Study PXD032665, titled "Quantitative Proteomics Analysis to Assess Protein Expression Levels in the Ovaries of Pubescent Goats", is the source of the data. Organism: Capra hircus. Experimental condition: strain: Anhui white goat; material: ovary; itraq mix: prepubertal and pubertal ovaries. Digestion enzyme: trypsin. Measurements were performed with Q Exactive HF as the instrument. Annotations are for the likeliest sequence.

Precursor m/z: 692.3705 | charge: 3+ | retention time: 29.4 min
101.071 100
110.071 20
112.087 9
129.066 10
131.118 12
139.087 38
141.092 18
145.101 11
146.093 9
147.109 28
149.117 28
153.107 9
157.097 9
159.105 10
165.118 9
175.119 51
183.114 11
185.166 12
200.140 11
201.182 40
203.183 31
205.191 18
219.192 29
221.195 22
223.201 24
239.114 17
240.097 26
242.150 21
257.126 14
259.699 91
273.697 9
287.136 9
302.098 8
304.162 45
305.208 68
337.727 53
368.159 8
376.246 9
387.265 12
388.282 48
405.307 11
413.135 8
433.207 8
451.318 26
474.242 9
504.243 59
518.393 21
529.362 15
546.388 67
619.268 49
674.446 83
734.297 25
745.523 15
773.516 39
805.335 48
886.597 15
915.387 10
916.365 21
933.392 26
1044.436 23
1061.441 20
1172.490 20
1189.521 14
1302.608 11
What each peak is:
m/z 175.119: y1+ +R
m/z 304.162: y2+ +E
m/z 433.207: y3+ +E
m/z 504.243: y4+ +A
m/z 619.268: y5+ +D
m/z 734.297: y6+ +D
m/z 805.335: y7+ +A
m/z 933.392: y8+ +Q
m/z 1061.441: y9+ +Q
m/z 1189.521: y10+ +Q
m/z 1302.608: y11+ +L
m/z 546.388: b2+ +K(+304.21)I
m/z 273.697: b2++
m/z 674.446: b3+ +Q
m/z 337.727: b3++
m/z 773.516: b4+ +V
m/z 387.265: b4++
m/z 886.597: b5+ +L
m/z 287.136: y2-NH3+
m/z 915.387: y8-H2O+
m/z 916.365: y8-NH3+
m/z 1044.436: y9-NH3+
m/z 1172.490: y10-NH3+
m/z 529.362: b2-NH3+
m/z 405.307: a1+
m/z 518.393: a2+
m/z 745.523: a4+
m/z 242.150: internal-IQ
m/z 257.126: internal-QQ
m/z 302.098: internal-ADD
m/z 101.071: imm. Q
m/z 112.087: imm. R-NH3
Assignment: K(+304.21)IQVLQQQADDAEER
Certainty: favoured, 70%
Other possibilities: (+304.21)-KIQVLQQQADDAEER (outside chance, 25%)
The peaks do not settle the modification site.
Neutral mass: 2074.090 Da